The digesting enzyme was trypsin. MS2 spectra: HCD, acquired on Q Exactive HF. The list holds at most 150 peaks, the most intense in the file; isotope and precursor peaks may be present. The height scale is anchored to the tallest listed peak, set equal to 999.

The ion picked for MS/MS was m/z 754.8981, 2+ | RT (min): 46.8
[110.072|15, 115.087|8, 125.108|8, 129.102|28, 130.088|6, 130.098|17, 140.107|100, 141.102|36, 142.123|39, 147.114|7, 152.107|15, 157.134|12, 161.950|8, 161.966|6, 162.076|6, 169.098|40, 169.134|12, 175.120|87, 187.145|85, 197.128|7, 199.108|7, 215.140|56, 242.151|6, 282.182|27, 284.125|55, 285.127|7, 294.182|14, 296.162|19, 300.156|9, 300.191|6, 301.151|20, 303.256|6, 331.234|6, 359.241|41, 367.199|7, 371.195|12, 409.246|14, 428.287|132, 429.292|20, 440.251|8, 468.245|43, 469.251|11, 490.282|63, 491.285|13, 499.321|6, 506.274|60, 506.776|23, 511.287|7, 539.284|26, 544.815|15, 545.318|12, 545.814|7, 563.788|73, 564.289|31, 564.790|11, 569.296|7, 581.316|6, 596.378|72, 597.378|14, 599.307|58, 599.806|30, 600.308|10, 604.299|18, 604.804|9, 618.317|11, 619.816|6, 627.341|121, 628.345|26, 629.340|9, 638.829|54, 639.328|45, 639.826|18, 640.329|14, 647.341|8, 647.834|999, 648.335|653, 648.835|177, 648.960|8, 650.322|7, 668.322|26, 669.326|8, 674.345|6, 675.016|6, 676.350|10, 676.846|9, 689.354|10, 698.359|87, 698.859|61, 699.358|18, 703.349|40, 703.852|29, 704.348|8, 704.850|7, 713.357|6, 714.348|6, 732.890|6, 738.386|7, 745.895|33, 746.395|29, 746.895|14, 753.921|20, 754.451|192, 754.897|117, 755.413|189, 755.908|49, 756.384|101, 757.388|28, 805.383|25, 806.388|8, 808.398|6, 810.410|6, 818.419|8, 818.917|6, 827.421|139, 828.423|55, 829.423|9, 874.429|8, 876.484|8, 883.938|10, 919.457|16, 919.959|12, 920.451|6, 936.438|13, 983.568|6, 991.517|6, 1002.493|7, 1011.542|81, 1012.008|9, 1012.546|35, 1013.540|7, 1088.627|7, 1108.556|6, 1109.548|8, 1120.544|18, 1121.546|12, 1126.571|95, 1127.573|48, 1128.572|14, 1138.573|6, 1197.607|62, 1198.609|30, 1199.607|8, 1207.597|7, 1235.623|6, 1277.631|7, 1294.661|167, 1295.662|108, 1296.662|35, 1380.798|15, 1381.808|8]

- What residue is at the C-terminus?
  Arginine, R.

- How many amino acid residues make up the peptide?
  Residues: 12.

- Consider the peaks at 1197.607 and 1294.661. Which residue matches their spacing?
  The gap comes to 97.054. The residue that fits is proline (P), residue mass 97.053.

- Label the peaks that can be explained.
  immonium H = 110.072, PA-CO internal = 141.102, PA internal = 169.098, y1 = 175.120, a2 = 187.145, b2-H2O = 197.128, TP internal = 199.108, b2 = 215.140, PAD internal = 284.125, PAD internal M+1 = 285.127, b3-H2O = 294.182, DK[Propionyl] internal = 300.156, y2 = 359.241, ADK[Propionyl] internal = 371.195, PADK[Propionyl] internal = 468.245, PADK[Propionyl] internal M+1 = 469.251, y3 = 490.282, y3 M+1 = 491.285, y7^2 = 506.274, y7^2 M+1 = 506.776, PADK[Propionyl]A internal = 539.284, y8^2 = 563.788, y8^2 M+1 = 564.289, y8^2 M+2 = 564.790, y9^2 = 599.307, y9^2 M+1 = 599.806, y9^2 M+2 = 600.308, y4 = 627.341, y4 M+1 = 628.345, y10-H2O^2 = 638.829, y10-H2O^2 M+1 = 639.328, y10-H2O^2 M+2 = 639.826, y10-H2O^2 M+3 = 640.329, y10^2 = 647.834, y10^2 M+1 = 648.335, y10^2 M+2 = 648.835, PADK[Propionyl]AE internal = 668.322, PADK[Propionyl]AE internal M+1 = 669.326, y11-H2O^2 = 689.354, y11^2 = 698.359, y11^2 M+1 = 698.859, y11^2 M+2 = 699.358, parent-H2O^2 = 745.895, parent-H2O^2 M+1 = 746.395, parent-H2O^2 M+2 = 746.895, parent^2 = 754.897, y6 = 827.421, y6 M+1 = 828.423, y6 M+2 = 829.423, b9-NH3 = 1002.493, y7 = 1011.542, y7 M+1 = 1012.546, y8-H2O = 1108.556, y8-NH3 = 1109.548, y8 = 1126.571, y8 M+1 = 1127.573, y8 M+2 = 1128.572, y9 = 1197.607, y9 M+1 = 1198.609, y9 M+2 = 1199.607, y10-NH3 = 1277.631, y10 = 1294.661, y10 M+1 = 1295.662, y10 M+2 = 1296.662

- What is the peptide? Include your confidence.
    LTPADK[Propionyl]AEHMK[Propionyl]R (confidence 90%)

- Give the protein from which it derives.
  Lipid droplet-regulating VLDL assembly factor AUP1 (AUP1, Q9Y679), residues 259 to 270.

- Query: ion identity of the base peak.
  m/z 647.834 corresponds to y10^2, i.e. the last 10 residues (PADKAEHMKR), charge 2+.